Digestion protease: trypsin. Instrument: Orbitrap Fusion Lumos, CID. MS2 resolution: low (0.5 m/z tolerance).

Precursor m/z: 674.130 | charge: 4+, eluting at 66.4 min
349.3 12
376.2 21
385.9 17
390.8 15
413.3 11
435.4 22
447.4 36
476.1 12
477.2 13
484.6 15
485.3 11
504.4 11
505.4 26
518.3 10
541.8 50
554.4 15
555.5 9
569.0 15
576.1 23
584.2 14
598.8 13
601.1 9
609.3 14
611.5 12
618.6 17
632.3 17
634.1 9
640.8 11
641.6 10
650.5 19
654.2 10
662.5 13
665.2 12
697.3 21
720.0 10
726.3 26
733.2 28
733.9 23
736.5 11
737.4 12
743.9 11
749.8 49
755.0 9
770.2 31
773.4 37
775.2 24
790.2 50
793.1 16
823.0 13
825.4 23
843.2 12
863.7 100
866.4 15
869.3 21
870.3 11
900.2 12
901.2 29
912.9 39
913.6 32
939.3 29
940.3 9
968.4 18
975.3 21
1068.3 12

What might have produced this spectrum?
(tmt)-AEPNEVVFLDDVGTHLK(tmt)PVR - firm, 99%

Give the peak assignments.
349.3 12 unknown
376.2 21 unknown
385.9 17 unknown
390.8 15 unknown
413.3 11 unknown
435.4 22 unknown
447.4 36 unknown
476.1 12 unknown
477.2 13 unknown
484.6 15 unknown
485.3 11 unknown
504.4 11 unknown
505.4 26 unknown
518.3 10 unknown
541.8 50 unknown
554.4 15 unknown
555.5 9 unknown
569.0 15 unknown
576.1 23 unknown
584.2 14 unknown
598.8 13 unknown
601.1 9 unknown
609.3 14 unknown
611.5 12 unknown
618.6 17 unknown
632.3 17 unknown
634.1 9 unknown
640.8 11 unknown
641.6 10 unknown
650.5 19 unknown
654.2 10 unknown
662.5 13 unknown
665.2 12 unknown
697.3 21 unknown
720.0 10 unknown
726.3 26 unknown
733.2 28 y11++
733.9 23 unknown
736.5 11 unknown
737.4 12 unknown
743.9 11 unknown
749.8 49 unknown
755.0 9 unknown
770.2 31 b5
773.4 37 unknown
775.2 24 unknown
790.2 50 y12++
793.1 16 unknown
823.0 13 unknown
825.4 23 unknown
843.2 12 unknown
863.7 100 y13++
866.4 15 unknown
869.3 21 b6
870.3 11 b6 isotope
900.2 12 unknown
901.2 29 unknown
912.9 39 y14++
913.6 32 unknown
939.3 29 unknown
940.3 9 unknown
968.4 18 b7
975.3 21 unknown
1068.3 12 unknown